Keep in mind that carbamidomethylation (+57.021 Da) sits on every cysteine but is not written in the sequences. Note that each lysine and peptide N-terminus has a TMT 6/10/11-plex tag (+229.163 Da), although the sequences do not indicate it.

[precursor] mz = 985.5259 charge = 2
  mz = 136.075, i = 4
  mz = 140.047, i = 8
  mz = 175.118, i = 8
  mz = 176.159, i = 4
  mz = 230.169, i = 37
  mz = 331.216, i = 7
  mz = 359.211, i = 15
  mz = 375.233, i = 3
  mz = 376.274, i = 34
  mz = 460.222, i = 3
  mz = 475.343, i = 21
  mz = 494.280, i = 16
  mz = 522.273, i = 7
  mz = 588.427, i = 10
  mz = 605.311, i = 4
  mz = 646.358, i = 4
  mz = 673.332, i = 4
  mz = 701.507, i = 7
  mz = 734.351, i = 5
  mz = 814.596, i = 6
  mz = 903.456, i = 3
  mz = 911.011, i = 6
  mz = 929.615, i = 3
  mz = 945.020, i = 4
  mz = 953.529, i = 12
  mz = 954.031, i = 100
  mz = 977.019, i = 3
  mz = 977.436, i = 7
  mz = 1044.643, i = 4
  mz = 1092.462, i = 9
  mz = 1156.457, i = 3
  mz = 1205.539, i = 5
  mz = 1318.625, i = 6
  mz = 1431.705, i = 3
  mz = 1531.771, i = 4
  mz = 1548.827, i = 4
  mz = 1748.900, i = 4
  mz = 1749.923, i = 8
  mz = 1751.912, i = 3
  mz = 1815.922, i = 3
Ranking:
  EYM[Oxidation]EQDDILIVK [high]
Modified residues: oxidation on M3
Formula: C82[13C]8H146N16[15N]2O28S
Bonds covered: 9 of 11
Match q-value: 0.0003
Order not fixed by the main ion series: M3-Q5
Marked peaks:
| m/z | ion |
|---|---|
| 136.075 | immonium Y |
| 230.169 | intact tag |
| 331.216 | a1 |
| 359.211 | b1 |
| 376.274 | y1 |
| 475.343 | y2 |
| 494.280 | a2 |
| 522.273 | b2 |
| 588.427 | y3 |
| 605.311 | b3-CH4SO |
| 701.507 | y4 |
| 734.351 | b4-CH4SO |
| 814.596 | y5 |
| 929.615 | y6 |
| 953.529 | precursor-CH4SO 2+ |
| 977.019 | precursor-NH3 2+ |
| 977.436 | b6-CH4SO |
| 1044.643 | y7 |
| 1092.462 | b7-CH4SO |
| 1156.457 | b7 |
| 1205.539 | b8-CH4SO |
| 1318.625 | b9-CH4SO |
| 1431.705 | b10-CH4SO |

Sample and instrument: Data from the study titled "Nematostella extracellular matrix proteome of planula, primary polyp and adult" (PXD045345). Organism(s): Nematostella vectensis. Sample conditions: material: decellularized mesoglea (extracellular matrix). Digestion was done with trypsin. Measured on Q Exactive.